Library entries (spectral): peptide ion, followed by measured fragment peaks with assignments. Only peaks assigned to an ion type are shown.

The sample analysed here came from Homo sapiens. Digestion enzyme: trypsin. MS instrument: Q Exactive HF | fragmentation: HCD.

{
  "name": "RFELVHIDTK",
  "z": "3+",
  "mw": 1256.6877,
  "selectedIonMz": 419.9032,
  "mzs": [102.055,110.072,120.081,129.102,130.086,144.081,147.113,173.092,248.160,366.179,391.718,433.219,505.774,546.302,617.375,645.372],
  "intensities": [18,60,100,50,26,10,36,28,28,13,17,13,22,21,15,35],
  "assignment": ["imm(E)","imm(H)","imm(F)","y1-H2O","y1-NH3","b2-NH3 2+","y1","y3-H2O 2+","y2","HID internal","b6 2+","b3","b8 2+","b4","a5","b5"]
}
Chance of being right: 0.99